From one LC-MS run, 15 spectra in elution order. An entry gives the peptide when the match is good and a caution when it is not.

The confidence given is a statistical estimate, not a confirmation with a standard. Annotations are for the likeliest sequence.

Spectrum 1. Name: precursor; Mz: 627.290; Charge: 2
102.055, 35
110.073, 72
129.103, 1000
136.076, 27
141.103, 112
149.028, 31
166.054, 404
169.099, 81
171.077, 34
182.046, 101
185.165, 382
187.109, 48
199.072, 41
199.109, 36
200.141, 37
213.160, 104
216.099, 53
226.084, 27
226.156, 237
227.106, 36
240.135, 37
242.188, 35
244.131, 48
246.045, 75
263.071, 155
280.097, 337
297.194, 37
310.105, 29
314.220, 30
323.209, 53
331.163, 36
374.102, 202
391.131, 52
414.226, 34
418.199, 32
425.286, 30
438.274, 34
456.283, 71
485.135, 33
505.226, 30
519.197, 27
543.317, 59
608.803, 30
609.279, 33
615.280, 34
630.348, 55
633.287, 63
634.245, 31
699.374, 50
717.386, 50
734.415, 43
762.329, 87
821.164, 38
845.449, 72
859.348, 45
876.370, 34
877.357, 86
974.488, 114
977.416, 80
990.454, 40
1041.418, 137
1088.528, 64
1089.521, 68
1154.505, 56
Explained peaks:
| m/z | ion |
|---|---|
| 166.054 | y1 |
| 185.165 | a2 |
| 280.097 | y2 |
| 263.071 | y2-NH3 |
| 1041.418 | y9 |
| 974.488 | b9 |
| 213.160 | b2 |
| 977.416 | y9-CH4SO |
| 456.283 | b4 |
| 1088.528 | b10 |
| 543.317 | b5 |
| 1154.505 | y10 |
| 630.348 | b6 |
| 216.099 | y2-CH4SO |
| 391.131 | y3-H2O |
| 699.374 | b7-H2O |
| 717.386 | b7 |
| 331.163 | int KDS |
| 102.055 | immonium E |
| 438.274 | b4-H2O |
| 418.199 | int KDSS |
Possible peptides:
1. VLKDSSSQENM(+15.99): 99%
Molecular formula: C49H84N14O22S

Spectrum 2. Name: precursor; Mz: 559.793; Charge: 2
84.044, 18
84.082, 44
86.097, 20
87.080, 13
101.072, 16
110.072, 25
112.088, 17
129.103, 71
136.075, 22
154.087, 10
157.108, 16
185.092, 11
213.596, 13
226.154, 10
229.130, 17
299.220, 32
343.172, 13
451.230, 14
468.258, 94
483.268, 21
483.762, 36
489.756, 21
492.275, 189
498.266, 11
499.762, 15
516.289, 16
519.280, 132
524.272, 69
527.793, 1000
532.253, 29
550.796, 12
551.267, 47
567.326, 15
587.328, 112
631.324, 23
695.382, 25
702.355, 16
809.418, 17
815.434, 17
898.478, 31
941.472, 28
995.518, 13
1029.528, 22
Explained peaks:
| m/z | ion |
|---|---|
| 527.793 | precursor-CH4SO++ |
| 587.328 | y5 |
| 468.258 | b4-CH4SO |
| 898.478 | y8-CH4SO |
| 532.253 | b4 |
| 695.382 | b6-CH4SO |
| 631.324 | b5 |
| 1029.528 | b8 |
| 86.097 | immonium L/I |
| 84.044 | immonium Q-NH3 |
| 815.434 | y7 |
| 229.130 | y2-NH3 |
| 112.088 | immonium R-NH3 |
| 702.355 | y6 |
| 101.072 | immonium Q |
| 567.326 | b5-CH4SO |
| 343.172 | y3-NH3 |
Possible peptides:
1. RM(+15.99)IDVQNRA: 90%
Molecular formula: C44H79N17O15S

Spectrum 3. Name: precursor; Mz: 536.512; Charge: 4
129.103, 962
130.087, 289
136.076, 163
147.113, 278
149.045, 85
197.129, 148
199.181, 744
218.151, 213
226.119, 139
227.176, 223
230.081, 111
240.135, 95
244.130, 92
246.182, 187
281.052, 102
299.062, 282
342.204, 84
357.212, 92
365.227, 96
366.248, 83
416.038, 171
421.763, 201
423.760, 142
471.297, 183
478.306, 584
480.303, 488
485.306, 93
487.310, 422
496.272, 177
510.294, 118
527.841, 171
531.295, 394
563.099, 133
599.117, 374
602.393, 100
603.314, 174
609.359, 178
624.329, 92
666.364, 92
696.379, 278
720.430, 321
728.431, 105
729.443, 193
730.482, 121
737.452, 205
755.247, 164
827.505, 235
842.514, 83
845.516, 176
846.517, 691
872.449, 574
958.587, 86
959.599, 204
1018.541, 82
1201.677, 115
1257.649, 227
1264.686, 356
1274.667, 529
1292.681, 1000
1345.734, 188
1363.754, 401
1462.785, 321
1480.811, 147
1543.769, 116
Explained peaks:
| m/z | ion |
|---|---|
| 136.076 | immonium Y |
| 1543.769 | y13 |
| 666.364 | y5 |
| 1018.541 | y8 |
Possible peptides:
1. QLDDQSAETHSHKQSRLY: 60%

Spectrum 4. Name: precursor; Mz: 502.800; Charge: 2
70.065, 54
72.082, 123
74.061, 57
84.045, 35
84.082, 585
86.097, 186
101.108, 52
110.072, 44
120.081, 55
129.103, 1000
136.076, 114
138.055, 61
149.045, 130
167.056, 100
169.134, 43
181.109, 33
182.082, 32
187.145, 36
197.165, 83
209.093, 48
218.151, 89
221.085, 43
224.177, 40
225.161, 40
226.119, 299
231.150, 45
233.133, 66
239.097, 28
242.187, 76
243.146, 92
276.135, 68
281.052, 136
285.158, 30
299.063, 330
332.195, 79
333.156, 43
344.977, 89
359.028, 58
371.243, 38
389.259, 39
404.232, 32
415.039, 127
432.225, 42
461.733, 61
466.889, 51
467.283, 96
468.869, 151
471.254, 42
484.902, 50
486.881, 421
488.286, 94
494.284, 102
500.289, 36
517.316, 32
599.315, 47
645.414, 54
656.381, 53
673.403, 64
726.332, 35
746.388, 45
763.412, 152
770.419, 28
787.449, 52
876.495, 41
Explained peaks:
| m/z | ion |
|---|---|
| 84.082 | immonium K-NH3 |
| 86.097 | immonium L/I |
| 763.412 | y7 |
| 72.082 | immonium V |
| 494.284 | precursor-NH3++ |
| 488.286 | y5 |
| 218.151 | y2 |
| 332.195 | y3 |
| 242.187 | b2 |
| 673.403 | b6 |
| 120.081 | immonium F |
| 645.414 | a6 |
| 656.381 | b6-NH3 |
| 101.108 | a1 |
| 787.449 | b7 |
| 599.315 | y6-NH3 |
| 746.388 | y7-NH3 |
| 333.156 | int FQG |
| 432.225 | int FQGV |
| 471.254 | y5-NH3 |
| 876.495 | y8 |
| 225.161 | b2-NH3 |
| 224.177 | b2-H2O |
| 389.259 | b3 |
| 371.243 | b3-H2O |
| 500.289 | b4-NH3 |
| 84.045 | immonium Q-NH3 |
| 517.316 | b4 |
| 285.158 | int QGV |
| 770.419 | b7-NH3 |
Possible peptides:
1. KLFQGVNKA: 99%
Molecular formula: C46H77N13O12

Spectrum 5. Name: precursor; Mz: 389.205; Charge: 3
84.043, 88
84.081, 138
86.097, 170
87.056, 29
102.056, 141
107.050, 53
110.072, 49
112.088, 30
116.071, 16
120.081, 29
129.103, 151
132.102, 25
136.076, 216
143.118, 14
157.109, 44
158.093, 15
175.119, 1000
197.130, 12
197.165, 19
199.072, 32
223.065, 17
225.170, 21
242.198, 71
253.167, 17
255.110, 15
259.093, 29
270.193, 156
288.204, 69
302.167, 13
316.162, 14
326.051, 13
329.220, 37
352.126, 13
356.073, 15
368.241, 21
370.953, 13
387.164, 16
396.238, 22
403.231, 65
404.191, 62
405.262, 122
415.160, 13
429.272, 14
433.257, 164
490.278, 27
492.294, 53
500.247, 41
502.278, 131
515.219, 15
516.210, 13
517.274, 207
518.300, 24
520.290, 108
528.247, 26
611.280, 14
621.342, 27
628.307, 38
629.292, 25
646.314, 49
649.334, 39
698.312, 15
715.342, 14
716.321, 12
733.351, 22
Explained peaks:
| m/z | ion |
|---|---|
| 136.076 | immonium Y |
| 517.274 | y4 |
| 86.097 | immonium L/I |
| 433.257 | b3 |
| 270.193 | b2 |
| 102.056 | immonium E |
| 502.278 | b4-H2O |
| 405.262 | a3 |
| 520.290 | b4 |
| 242.198 | a2 |
| 288.204 | y2 |
| 403.231 | y3 |
| 492.294 | a4 |
| 646.314 | y5 |
| 500.247 | y4-NH3 |
| 649.334 | b5 |
| 628.307 | y5-H2O |
| 112.088 | immonium R-NH3 |
| 87.056 | immonium N |
| 621.342 | a5 |
| 629.292 | y5-NH3 |
| 132.102 | y1 |
| 733.351 | y6 |
| 253.167 | b2-NH3 |
| 515.219 | int ENDR |
| 316.162 | b5-H2O++ |
| 715.342 | y6-H2O |
| 716.321 | y6-NH3 |
Possible peptides:
1. RLYSENDRL: 99%
Molecular formula: C49H80N16O17

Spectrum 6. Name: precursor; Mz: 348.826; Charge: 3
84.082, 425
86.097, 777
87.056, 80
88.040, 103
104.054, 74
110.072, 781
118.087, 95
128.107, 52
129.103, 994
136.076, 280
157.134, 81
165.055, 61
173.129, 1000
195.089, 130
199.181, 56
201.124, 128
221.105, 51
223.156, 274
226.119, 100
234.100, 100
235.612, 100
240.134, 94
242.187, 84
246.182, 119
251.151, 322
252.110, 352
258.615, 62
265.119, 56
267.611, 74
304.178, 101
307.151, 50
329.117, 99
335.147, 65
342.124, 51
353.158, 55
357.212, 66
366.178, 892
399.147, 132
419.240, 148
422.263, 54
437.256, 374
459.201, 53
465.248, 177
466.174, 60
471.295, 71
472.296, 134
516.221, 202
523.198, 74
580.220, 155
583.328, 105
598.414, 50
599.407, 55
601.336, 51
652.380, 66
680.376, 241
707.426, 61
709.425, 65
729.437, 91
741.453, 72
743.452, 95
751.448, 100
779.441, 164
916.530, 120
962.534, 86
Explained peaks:
| m/z | ion |
|---|---|
| 366.178 | b3 |
| 110.072 | immonium H |
| 86.097 | immonium L/I |
| 252.110 | int GGH |
| 251.151 | b2 |
| 136.076 | immonium Y |
| 223.156 | a2 |
| 516.221 | y5-CH4SO |
| 465.248 | b4 |
| 580.220 | y5 |
| 399.147 | int GGHM(+15.99) |
| 88.040 | immonium D |
| 329.117 | y2 |
| 523.198 | y4 |
| 104.054 | immonium M |
| 466.174 | y3 |
| 265.119 | y2-CH4SO |
| 459.201 | y4-CH4SO |
| 342.124 | int GHM(+15.99) |
Possible peptides:
1. HIDVGGHM(+15.99)Y: 99%
Molecular formula: C45H65N13O14S

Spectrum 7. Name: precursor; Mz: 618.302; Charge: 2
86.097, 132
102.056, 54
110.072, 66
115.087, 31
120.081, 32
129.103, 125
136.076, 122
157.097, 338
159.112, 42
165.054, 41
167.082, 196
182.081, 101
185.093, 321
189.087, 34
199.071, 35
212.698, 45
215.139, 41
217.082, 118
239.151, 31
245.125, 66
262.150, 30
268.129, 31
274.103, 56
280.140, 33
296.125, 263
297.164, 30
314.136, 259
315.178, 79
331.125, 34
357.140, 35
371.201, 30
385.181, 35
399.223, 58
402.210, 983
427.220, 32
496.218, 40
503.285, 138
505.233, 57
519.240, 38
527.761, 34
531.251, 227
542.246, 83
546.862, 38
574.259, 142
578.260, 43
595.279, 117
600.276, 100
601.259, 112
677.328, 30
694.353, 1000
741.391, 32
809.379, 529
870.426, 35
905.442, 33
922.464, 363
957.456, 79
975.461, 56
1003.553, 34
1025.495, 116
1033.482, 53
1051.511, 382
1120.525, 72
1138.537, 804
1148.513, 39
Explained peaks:
| m/z | ion |
|---|---|
| 694.353 | y5 |
| 1138.537 | y9 |
| 809.379 | y6 |
| 1051.511 | y8 |
| 922.464 | y7 |
| 157.097 | a2 |
| 185.093 | b2 |
| 296.125 | b3-H2O |
| 314.136 | b3 |
| 167.082 | b2-H2O |
| 86.097 | immonium L/I |
| 136.076 | immonium Y |
| 217.082 | int SE |
| 595.279 | y4 |
| 182.081 | y1 |
| 542.246 | b5 |
| 1120.525 | y9-H2O |
| 399.223 | a4 |
| 102.056 | immonium E |
| 578.260 | y4-NH3 |
| 199.071 | int SE-H2O |
| 527.761 | b9++ |
| 189.087 | int SE-CO |
| 905.442 | y7-NH3 |
| 427.220 | b4 |
| 677.328 | y5-NH3 |
Possible peptides:
1. PSEIDVRQEY: 99%
Molecular formula: C53H82N14O20

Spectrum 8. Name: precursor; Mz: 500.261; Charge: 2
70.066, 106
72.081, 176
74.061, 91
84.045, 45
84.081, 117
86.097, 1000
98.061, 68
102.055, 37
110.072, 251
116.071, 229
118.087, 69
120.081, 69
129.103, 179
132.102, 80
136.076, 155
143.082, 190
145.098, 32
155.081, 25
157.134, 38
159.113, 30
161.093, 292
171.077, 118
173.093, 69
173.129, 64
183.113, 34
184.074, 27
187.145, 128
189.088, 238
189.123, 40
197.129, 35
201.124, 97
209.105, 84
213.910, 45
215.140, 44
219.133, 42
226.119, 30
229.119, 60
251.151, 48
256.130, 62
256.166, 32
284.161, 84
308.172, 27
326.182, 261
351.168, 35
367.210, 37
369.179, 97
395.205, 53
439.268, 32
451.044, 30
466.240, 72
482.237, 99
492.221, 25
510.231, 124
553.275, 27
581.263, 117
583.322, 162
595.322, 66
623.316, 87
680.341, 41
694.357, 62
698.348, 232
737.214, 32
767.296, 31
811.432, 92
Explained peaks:
| m/z | ion |
|---|---|
| 86.097 | immonium L/I |
| 161.093 | a2 |
| 326.182 | y3 |
| 110.072 | immonium H |
| 189.088 | b2 |
| 698.348 | y7 |
| 72.081 | immonium V |
| 583.322 | y6 |
| 187.145 | int TL-CO |
| 171.077 | b2-H2O |
| 201.124 | int SL |
| 811.432 | y8 |
| 74.061 | immonium T |
| 284.161 | b3-H2O |
| 209.105 | int HA |
| 118.087 | y1 |
| 173.129 | int SL-CO |
| 229.119 | int LD |
| 395.205 | int GSLH |
| 251.151 | int LH |
| 215.140 | int TL |
| 680.341 | y7-H2O |
| 189.123 | y2 |
| 197.129 | int TL-H2O |
| 183.113 | int SL-H2O |
| 439.268 | y4 |
| 308.172 | y3-H2O |
Possible peptides:
1. STLDGSLHAV: 99%
Molecular formula: C42H70N12O16

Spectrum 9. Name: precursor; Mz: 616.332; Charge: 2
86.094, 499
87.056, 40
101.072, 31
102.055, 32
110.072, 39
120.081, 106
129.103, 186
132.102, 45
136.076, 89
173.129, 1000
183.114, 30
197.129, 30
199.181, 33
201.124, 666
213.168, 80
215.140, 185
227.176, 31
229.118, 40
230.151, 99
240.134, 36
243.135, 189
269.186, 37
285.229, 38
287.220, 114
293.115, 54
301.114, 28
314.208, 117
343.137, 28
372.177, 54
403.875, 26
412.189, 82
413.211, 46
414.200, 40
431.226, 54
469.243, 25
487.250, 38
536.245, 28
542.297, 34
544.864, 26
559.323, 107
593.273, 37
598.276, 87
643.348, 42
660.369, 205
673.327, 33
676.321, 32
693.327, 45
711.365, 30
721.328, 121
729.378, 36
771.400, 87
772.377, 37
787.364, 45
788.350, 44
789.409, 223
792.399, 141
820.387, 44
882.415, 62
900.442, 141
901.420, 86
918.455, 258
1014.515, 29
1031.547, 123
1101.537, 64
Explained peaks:
| m/z | ion |
|---|---|
| 173.129 | a2 |
| 201.124 | b2 |
| 918.455 | y8 |
| 789.409 | y7 |
| 660.369 | y6 |
| 243.135 | int LE |
| 215.140 | int LE-CO |
| 900.442 | y8-H2O |
| 1031.547 | y9 |
| 314.208 | b3 |
| 559.323 | y5 |
| 230.151 | int TK |
| 771.400 | y7-H2O |
| 901.420 | y8-NH3 |
| 372.177 | int LEE |
| 431.226 | y4 |
| 132.102 | y1 |
| 643.348 | y6-NH3 |
| 414.200 | y4-NH3 |
| 87.056 | immonium N |
| 229.118 | y2-NH3 |
| 487.250 | int ETKQ |
| 542.297 | y5-NH3 |
| 199.181 | int LL-CO |
| 102.055 | immonium E |
| 101.072 | immonium Q |
| 227.176 | int LL |
| 183.114 | b2-H2O |
| 1014.515 | y9-NH3 |
Possible peptides:
1. SLLEETKQGNL: 99%
Molecular formula: C52H90N14O20

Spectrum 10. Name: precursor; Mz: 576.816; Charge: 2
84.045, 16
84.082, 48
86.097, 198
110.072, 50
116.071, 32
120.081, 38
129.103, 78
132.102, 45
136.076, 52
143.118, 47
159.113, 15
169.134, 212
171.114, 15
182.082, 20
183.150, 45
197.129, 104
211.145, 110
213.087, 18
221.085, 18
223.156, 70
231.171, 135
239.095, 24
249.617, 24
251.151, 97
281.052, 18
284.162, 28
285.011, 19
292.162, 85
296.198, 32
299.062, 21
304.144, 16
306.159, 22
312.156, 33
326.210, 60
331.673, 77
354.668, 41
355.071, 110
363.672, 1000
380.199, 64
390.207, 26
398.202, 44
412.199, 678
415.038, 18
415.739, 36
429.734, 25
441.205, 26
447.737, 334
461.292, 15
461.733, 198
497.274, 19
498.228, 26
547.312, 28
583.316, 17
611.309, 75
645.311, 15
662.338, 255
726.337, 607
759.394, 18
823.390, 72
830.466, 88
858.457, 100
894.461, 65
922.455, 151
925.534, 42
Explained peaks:
| m/z | ion |
|---|---|
| 363.672 | b6++ |
| 412.199 | b7++ |
| 726.337 | b6 |
| 662.338 | b6-CH4SO |
| 169.134 | int PV-CO |
| 86.097 | immonium L/I |
| 461.733 | b8++ |
| 922.455 | b8 |
| 231.171 | y2 |
| 197.129 | int PV |
| 858.457 | b8-CH4SO |
| 611.309 | b5 |
| 823.390 | b7 |
| 894.461 | a8 |
| 110.072 | immonium H |
| 143.118 | int GI-CO |
| 132.102 | y1 |
| 354.668 | b6-H2O++ |
| 312.156 | int DPV |
| 296.198 | int PVV |
| 547.312 | b5-CH4SO |
| 441.205 | b3 |
| 498.228 | b4 |
| 306.159 | b5++ |
| 759.394 | b7-CH4SO |
| 213.087 | int DP |
| 583.316 | a5 |
| 304.144 | b2 |
| 171.114 | int GI |
Possible peptides:
1. RM(+15.99)HGIDPVVL: 99%
Molecular formula: C50H85N15O14S

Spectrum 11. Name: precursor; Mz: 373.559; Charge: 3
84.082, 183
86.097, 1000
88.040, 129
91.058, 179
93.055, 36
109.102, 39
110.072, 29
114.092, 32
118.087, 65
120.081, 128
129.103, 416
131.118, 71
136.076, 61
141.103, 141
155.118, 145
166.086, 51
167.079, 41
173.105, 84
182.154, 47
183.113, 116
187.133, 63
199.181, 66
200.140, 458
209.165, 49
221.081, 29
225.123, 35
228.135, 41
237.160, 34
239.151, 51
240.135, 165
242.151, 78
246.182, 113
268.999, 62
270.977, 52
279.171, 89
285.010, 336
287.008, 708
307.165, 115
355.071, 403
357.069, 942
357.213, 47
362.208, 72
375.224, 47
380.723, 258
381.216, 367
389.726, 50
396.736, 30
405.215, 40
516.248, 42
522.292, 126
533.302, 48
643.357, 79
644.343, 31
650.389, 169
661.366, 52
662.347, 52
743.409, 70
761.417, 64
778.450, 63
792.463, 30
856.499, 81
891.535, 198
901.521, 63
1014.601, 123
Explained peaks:
| m/z | ion |
|---|---|
| 86.097 | immonium L/I |
| 200.140 | a2 |
| 381.216 | y6-NH3++ |
| 380.723 | y6-H2O++ |
| 891.535 | y7 |
| 84.082 | immonium K-NH3 |
| 650.389 | y5 |
| 120.081 | immonium F |
| 522.292 | y4 |
| 246.182 | y2 |
| 118.087 | y1 |
| 761.417 | y6-NH3 |
| 778.450 | y6 |
| 389.726 | y6++ |
| 375.224 | y3 |
| 357.213 | y3-H2O |
| 228.135 | b2 |
| 405.215 | int KFE |
Possible peptides:
1. NIIQKFEKV: 99%
Molecular formula: C52H87N13O14

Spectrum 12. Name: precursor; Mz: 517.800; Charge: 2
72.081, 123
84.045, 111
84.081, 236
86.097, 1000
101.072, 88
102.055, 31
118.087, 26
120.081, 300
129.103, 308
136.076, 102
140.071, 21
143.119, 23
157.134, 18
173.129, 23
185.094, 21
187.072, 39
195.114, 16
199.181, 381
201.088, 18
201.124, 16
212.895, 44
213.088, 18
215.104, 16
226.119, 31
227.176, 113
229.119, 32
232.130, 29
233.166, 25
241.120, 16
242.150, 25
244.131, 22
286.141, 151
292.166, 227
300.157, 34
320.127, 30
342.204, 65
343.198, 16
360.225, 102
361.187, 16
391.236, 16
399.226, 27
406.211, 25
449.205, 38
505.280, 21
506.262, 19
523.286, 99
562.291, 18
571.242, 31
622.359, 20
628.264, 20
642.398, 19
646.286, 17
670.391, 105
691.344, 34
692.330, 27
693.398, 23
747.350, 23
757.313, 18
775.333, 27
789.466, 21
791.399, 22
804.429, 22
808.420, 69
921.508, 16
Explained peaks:
| m/z | ion |
|---|---|
| 86.097 | immonium L/I |
| 199.181 | a2 |
| 84.081 | immonium K-NH3 |
| 292.166 | int YK |
| 286.141 | int DAV |
| 72.081 | immonium V |
| 227.176 | b2 |
| 136.076 | immonium Y |
| 360.225 | y3 |
| 523.286 | y4 |
| 808.420 | y7 |
| 342.204 | b3 |
| 187.072 | int DA |
| 449.205 | int DAVY |
| 300.157 | int LDA |
| 229.119 | int LD |
| 232.130 | y2 |
| 399.226 | int LDAV |
| 118.087 | y1 |
| 406.211 | int YKN |
| 693.398 | y6 |
| 791.399 | y7-NH3 |
| 505.280 | y4-H2O |
| 622.359 | y5 |
| 506.262 | y4-NH3 |
| 391.236 | int VYK |
| 343.198 | y3-NH3 |
| 215.104 | y2-NH3 |
| 201.124 | int LD-CO |
| 921.508 | y8 |
Possible peptides:
1. ILDAVYKNV: 99%
Molecular formula: C48H79N11O14

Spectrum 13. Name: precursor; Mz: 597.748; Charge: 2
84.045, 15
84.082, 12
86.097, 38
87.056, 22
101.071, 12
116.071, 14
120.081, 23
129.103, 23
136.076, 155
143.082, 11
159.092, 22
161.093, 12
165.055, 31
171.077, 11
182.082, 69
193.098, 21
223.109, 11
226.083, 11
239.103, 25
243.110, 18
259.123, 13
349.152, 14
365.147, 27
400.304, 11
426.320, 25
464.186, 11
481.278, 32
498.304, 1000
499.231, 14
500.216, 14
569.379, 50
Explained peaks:
| m/z | ion |
|---|---|
| 136.076 | immonium Y |
| 182.082 | y1 |
| 365.147 | b3 |
| 239.103 | y2 |
| 159.092 | immonium W |
| 87.056 | immonium N |
| 84.045 | immonium Q-NH3 |
| 349.152 | y3-H2O |
| 101.071 | immonium Q |
| 223.109 | a2 |
| 464.186 | y4-NH3 |
Possible peptides:
1. YSNYWNQGY: 90%
Molecular formula: C56H67N13O17

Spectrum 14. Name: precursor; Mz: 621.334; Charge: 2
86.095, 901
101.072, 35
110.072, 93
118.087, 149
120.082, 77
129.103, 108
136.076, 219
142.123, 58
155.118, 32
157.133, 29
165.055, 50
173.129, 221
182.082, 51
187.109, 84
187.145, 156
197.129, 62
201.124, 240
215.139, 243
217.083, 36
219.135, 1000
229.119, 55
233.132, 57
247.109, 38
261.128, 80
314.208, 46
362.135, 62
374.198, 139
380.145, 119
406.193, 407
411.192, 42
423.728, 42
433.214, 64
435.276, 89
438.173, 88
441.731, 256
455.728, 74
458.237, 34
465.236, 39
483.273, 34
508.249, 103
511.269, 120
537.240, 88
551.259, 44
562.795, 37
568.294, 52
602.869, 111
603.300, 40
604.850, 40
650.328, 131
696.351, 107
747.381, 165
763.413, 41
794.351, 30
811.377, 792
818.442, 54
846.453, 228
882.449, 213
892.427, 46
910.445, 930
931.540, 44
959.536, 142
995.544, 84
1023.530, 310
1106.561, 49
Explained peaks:
| m/z | ion |
|---|---|
| 219.135 | y2 |
| 910.445 | b8 |
| 86.095 | immonium L/I |
| 811.377 | b7 |
| 406.193 | b7++ |
| 1023.530 | b9 |
| 215.139 | int IT |
| 201.124 | y2-H2O |
| 846.453 | b8-CH4SO |
| 882.449 | a8 |
| 747.381 | b7-CH4SO |
| 187.145 | int IT-CO |
| 118.087 | y1 |
| 959.536 | b9-CH4SO |
| 511.269 | b4 |
| 696.351 | b6 |
| 110.072 | immonium H |
| 438.173 | int HGQD |
| 261.128 | b2 |
| 455.728 | b8++ |
| 197.129 | b2-CH4SO |
| 233.132 | a2 |
| 568.294 | b5 |
| 1106.561 | b10-H2O |
| 892.427 | b8-H2O |
| 314.208 | y3-H2O |
| 562.795 | b10++ |
| 101.072 | immonium Q |
| 483.273 | a4 |
| 794.351 | b7-NH3 |
Possible peptides:
1. M(+15.99)LLHGQDVITV: 99%
Molecular formula: C54H92N14O17S

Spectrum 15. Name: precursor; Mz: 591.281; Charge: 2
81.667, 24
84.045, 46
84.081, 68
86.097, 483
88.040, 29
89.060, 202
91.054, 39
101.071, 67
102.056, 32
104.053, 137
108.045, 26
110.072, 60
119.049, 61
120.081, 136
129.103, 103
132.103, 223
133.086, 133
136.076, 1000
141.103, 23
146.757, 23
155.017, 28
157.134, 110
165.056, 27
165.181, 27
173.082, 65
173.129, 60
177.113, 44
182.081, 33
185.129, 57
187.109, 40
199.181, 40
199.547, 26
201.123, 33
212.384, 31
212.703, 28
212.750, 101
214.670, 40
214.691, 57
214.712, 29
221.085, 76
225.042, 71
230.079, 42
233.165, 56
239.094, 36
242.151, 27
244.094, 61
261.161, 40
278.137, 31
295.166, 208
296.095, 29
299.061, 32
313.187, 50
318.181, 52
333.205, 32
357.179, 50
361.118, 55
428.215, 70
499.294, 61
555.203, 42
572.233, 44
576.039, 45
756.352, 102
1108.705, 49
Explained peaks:
| m/z | ion |
|---|---|
| 136.076 | immonium Y |
| 86.097 | immonium L/I |
| 132.103 | y1 |
| 295.166 | y2 |
| 104.053 | immonium M |
| 157.134 | a2 |
| 756.352 | b7 |
| 428.215 | b4 |
| 101.071 | immonium Q |
| 244.094 | int QD |
| 185.129 | b2 |
| 361.118 | int NDM |
| 357.179 | int LQD |
| 313.187 | b3 |
| 84.045 | immonium Q-NH3 |
| 230.079 | int ND |
| 88.040 | immonium D |
| 242.151 | int LQ |
Possible peptides:
1. ALQDVNDMYL: 99%
Molecular formula: C51H80N12O18S

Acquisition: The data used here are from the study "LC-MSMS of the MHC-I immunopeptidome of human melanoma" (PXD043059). Organism(s): Homo sapiens. Experimental condition: extract: MHC class I immunoprecipitated peptides. Measurement was carried out with no protease digestion. Which instrument? orbitrap.